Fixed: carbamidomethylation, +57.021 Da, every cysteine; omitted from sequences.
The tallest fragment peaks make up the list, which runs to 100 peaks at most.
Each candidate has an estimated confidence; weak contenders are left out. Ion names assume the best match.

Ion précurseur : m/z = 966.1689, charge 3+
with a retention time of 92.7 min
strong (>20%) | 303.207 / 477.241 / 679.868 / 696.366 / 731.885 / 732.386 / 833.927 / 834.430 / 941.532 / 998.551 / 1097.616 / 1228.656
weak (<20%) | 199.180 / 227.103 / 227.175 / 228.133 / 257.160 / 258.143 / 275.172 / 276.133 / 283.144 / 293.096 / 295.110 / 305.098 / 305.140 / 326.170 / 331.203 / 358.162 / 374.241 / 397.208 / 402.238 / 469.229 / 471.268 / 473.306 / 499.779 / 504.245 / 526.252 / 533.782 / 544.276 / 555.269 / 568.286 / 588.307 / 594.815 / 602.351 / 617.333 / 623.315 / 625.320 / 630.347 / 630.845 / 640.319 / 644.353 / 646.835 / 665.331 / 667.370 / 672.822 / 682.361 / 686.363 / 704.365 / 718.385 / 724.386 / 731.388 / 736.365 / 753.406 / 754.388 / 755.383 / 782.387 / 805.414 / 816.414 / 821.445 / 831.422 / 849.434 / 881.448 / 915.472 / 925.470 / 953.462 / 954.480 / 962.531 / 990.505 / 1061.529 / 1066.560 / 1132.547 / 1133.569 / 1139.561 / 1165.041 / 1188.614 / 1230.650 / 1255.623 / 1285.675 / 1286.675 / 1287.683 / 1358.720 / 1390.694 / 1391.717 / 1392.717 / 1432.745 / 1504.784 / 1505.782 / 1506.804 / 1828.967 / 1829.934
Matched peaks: 998.551: y9+; 1097.616: y10+; 941.532: y8+; 1228.656: y11+; 696.366: y12++; 679.868: b13++; 477.241: internal HLPE; 1358.720: b13+; 962.531: b9+; 374.241: y3+; 644.353: b12++; 731.388: y6+; 1505.782: b14+; 326.170: internal PEV; 227.103: internal PE; 471.268: y8++; 1287.683: b12+; 1392.717: y12+ iso1; 594.815: b11++; 397.208: internal PEVA; 753.406: b14++; 199.180: a2+; 275.172: y2+; 227.175: b2+; 1188.614: b11+; 1391.717: y12+; 473.306: y4+; 258.143: y2-NH3+; 469.229: internal PIEE; 499.779: y9++; 849.434: b8+; 295.110: internal YM; 805.414: y14++; 228.133: internal VQ; 544.276: internal PEVAF; 358.162: internal ELD; 602.351: y5+; 831.422: b8-H2O+; 821.445: a8+; 257.160: y2-H2O+
Top hit: ILAGELDHLPEVAFYMVGPIEEVVQK (highly likely)
Precursor error: -8.4 ppm | Explained intensity: 54% | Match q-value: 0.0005 | From protein: ATP synthase subunit beta (PSYICH_LOCUS10510, A0A9P0GE64) | Residues: 484-509 | Precursor neutral mass: 2895.485 Da

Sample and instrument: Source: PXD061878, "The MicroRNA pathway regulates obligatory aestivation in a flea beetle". Derived from Psylliodes chrysocephalus. Proteins were subjected to digestion with trypsin. Acquisition: HCD on Q Exactive.